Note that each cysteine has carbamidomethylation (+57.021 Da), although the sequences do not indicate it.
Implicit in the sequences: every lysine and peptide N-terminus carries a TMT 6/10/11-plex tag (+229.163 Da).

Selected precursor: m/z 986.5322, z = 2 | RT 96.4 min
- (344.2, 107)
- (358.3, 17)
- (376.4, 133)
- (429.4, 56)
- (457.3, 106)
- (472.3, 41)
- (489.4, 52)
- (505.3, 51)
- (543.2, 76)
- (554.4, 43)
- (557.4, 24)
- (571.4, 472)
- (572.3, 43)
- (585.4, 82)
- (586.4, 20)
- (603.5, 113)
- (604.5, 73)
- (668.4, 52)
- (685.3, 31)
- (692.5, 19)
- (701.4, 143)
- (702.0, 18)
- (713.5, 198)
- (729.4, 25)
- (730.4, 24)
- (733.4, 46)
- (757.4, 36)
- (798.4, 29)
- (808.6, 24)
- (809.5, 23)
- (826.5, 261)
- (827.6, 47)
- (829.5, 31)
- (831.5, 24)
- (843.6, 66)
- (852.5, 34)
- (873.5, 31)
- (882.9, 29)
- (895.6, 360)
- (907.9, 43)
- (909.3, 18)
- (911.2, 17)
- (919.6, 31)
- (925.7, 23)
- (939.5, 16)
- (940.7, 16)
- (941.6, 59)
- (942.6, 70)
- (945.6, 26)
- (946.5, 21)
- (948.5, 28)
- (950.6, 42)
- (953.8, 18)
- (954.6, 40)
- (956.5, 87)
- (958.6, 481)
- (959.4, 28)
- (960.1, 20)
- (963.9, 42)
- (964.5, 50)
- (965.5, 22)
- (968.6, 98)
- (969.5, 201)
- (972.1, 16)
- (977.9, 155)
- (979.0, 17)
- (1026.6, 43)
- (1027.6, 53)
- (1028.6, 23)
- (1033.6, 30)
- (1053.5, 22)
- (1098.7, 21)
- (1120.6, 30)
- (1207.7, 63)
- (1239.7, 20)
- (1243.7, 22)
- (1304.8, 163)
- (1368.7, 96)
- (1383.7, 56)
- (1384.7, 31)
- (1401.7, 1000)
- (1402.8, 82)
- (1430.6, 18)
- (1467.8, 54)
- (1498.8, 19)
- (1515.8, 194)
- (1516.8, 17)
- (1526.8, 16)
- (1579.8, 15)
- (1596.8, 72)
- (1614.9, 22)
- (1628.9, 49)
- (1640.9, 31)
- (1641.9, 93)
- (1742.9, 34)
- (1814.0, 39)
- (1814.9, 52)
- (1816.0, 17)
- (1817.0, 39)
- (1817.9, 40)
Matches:
1) NLNPPSSNWEVEK (confidence 99%)
Modifications: only the fixed ones | Calculated monoisotopic mass: 1971.0467 Da | Matched intensity: 47% | Bonds covered: 12 of 12 | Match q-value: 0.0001 | Residues whose order the peaks leave open: none
Annotation: {"344.2": "b1", "376.4": "y1", "429.4": "a2", "457.3": "b2", "505.3": "y2", "554.4": "b3-NH3", "571.4": "b3", "572.3": "b3+i", "668.4": "b4", "701.4": "y10^2", "733.4": "y4", "852.5": "b6", "919.6": "y5", "939.5": "b7", "977.9": "prec-H2O^2", "1033.6": "y6", "1053.5": "b8", "1120.6": "y7", "1207.7": "y8", "1239.7": "b9", "1304.8": "y9", "1368.7": "b10", "1383.7": "y10-H2O", "1401.7": "y10", "1402.8": "y10+i", "1467.8": "b11", "1498.8": "y11-NH3", "1515.8": "y11", "1516.8": "y11+i", "1579.8": "b12-NH3", "1596.8": "b12", "1628.9": "y12"}

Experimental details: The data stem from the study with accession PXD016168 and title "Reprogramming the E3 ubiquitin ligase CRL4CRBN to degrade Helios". The sample was obtained from Homo sapiens. Experimental condition: run type: fraction series; strain: Jurkat; material: cells; health: T-cell acute lymphoblastic leukemia cell line; time: 4 hours; tmt channels: vehicle (DMSO) x3, ALV1 1 µM, ALV2 1 µM; fraction: 8. Digestion protease: trypsin. Acquisition details: instrument Orbitrap Fusion Lumos, fragmentation CID. Low-resolution MS/MS; allow 0.5 m/z on fragment masses.